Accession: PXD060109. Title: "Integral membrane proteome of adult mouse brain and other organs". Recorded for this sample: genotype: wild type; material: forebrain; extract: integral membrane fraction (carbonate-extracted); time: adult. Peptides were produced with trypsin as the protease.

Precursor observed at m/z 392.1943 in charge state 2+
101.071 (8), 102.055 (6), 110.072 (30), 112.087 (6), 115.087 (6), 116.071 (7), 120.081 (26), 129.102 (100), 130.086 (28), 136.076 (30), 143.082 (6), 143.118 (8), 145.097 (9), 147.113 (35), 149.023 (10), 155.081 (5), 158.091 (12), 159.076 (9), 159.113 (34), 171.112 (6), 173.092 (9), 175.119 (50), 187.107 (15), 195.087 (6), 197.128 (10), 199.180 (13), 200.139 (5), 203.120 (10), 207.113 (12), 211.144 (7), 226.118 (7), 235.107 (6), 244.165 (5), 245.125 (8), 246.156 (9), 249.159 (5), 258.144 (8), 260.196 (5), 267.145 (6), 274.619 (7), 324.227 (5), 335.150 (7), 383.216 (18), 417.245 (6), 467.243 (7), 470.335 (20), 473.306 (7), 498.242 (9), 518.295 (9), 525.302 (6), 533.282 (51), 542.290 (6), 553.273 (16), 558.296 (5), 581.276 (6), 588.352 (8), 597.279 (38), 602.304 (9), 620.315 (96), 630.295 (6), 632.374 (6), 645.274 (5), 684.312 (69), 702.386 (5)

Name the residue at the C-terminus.
Arginine, symbol R.

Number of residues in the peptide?
Length: 7 residues.

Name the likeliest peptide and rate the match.
VSGM[Oxidation]FAR
Match confidence: 95%

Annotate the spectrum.
y6-CH4SO: 620.315
y6: 684.312
y5-CH4SO: 533.282
y1: 175.119
y5: 597.279
a2: 159.113
immonium F: 120.081
b2: 187.107
y1-NH3: 158.091
y2: 246.156
b3-H2O: 226.118
immonium R-NH3: 112.087

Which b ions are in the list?
b2.

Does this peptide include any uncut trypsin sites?
Missed sites: 0.

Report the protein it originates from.
Vesicular inhibitory amino acid transporter (Slc32a1, O35633), residues 24 to 30.

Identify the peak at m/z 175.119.
The signal at m/z 175.119 corresponds to y1, namely the last residue (R), charge 1+.